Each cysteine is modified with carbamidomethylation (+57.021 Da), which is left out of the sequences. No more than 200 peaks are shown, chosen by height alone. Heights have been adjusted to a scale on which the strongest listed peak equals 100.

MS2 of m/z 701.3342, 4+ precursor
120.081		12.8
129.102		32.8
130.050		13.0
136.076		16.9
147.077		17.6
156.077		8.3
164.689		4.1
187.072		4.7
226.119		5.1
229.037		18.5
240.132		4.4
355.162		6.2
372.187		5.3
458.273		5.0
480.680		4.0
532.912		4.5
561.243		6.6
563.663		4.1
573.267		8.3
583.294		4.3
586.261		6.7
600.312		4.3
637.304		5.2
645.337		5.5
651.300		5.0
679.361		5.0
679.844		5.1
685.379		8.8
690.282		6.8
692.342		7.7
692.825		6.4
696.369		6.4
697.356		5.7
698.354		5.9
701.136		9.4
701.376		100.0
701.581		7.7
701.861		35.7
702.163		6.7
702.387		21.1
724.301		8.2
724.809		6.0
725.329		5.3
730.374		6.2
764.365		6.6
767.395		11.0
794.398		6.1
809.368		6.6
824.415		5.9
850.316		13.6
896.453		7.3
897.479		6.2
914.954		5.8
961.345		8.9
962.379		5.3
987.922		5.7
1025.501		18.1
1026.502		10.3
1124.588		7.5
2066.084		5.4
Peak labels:
  147.077 y1 +Q
  372.187 y3 +PQ
  730.374 y6 +KET
  586.261 b10^2+
  724.301 b12^2+ +EM[+15.9949]
  809.368 b14^2+ +LG
  130.050 y1-NH3
  355.162 y3-NH3
  136.076 immonium Y
  724.809 b12^2+ isotope
Potential peptides:
1. KRTGYESGEYEM[+15.9949]LGEGLGVKETPQQ - 0.90
Mods: oxidation on M12
Calculated monoisotopic mass: 2801.3178 Da
Explained intensity: 15%
Bonds covered: 6 of 24
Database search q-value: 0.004
From protein: Dynactin subunit 2 (DCTN2, Q13561)
Species: Homo sapiens
Observed mass: 2801.308 Da
Order not shown by the fragments: K1-Y10, E11-M12, L13-G14, E15-V19, K20-T22, P23-Q24

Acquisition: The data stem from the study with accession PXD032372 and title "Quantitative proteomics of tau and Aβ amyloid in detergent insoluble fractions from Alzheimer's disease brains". Material from Homo sapiens was analysed. Proteins were subjected to digestion with Lys-N. Spectra from Orbitrap Eclipse, fragmentation method HCD.